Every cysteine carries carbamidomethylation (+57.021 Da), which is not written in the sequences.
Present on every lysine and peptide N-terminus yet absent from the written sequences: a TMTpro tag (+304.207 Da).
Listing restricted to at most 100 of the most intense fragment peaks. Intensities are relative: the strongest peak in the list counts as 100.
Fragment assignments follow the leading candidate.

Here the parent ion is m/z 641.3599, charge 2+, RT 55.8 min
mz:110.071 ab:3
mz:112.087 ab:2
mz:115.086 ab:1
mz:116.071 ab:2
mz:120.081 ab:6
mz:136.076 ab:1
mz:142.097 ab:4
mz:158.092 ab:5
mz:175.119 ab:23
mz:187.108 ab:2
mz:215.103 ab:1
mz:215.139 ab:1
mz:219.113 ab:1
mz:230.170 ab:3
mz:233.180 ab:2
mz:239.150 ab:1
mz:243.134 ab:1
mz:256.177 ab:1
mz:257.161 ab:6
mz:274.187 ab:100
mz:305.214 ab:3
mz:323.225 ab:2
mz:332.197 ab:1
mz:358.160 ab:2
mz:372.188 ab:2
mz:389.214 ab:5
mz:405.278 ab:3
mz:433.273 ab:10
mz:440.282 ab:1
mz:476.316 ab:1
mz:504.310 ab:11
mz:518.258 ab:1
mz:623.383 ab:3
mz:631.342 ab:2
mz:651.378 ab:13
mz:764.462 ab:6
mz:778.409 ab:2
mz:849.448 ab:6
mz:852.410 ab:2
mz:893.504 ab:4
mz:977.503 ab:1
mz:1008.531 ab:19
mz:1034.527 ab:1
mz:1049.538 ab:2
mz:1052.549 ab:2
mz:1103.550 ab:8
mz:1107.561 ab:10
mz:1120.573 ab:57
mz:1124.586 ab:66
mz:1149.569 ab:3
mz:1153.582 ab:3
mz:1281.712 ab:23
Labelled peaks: 175.12 (y1), 274.19 (y2), 389.21 (y3), 518.26 (y4), 631.34 (y5), 778.41 (y6), 849.45 (y7), 433.27 (b1), 504.31 (b2), 651.38 (b3), 764.46 (b4), 893.50 (b5), 1008.53 (b6), 158.09 (y1-NH3), 256.18 (y2-H2O), 257.16 (y2-NH3), 372.19 (y3-NH3), 405.28 (a1), 476.32 (a2), 623.38 (a3), 1281.71 (precursor), 187.11 (internal DV-CO), 215.10 (internal DV), 215.14 (internal LE-CO), 219.11 (internal AF), 243.13 (internal LE), 332.20 (internal AFL), 358.16 (internal LED), 112.09 (Imm-R-NH3), 120.08 (Imm-F), 305.21 (intact tag)
Possible sequences:
* QAFLEDVR | 99%
Calculated mass: 1280.7049 Da; Mass error: +0.2 ppm; Share of listed intensity explained: 60%; Bond coverage: 7 of 7; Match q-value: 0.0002; Order not shown by the fragments: none

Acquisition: In terms of species, the sample is from Rattus norvegicus. Experimental condition: material: hippocampus; time: aged (70 weeks old at start); tmt mix: ethanol gavage and water gavage rats; fraction: 21. Digestion of the proteins employed trypsin. MS instrument: Q Exactive HF.